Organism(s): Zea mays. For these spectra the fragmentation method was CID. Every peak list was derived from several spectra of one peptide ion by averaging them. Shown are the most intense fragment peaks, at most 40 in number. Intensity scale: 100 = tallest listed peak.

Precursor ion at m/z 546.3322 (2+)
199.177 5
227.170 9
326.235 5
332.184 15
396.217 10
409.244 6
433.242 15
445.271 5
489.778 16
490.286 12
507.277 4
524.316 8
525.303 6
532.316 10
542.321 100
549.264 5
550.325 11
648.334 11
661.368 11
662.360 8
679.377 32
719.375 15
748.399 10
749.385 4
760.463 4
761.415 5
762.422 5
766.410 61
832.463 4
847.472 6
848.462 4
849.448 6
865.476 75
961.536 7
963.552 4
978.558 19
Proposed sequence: ILVSHPINAK
P(correct): 0.99
Modifications: none | Calculated monoisotopic mass: 1090.6499 Da | Bonds covered: 7 of 9
Annotated peaks:
y3 332.184
y4 445.271
y5 542.321
y6 679.377
y7 766.410
y8 865.476
y8^2 433.242
y9 978.558
y9^2 489.778
b2 227.170
b3 326.235
b5 550.325
b7 760.463
y5-NH3 525.303
y6-NH3 662.360
y7-H2O 748.399
y7-NH3 749.385
y8-H2O 847.472
y8-NH3 848.462
y9-NH3 961.536
b5-H2O 532.316
a2 199.177
int PINA 396.217
y9^2 13C 490.286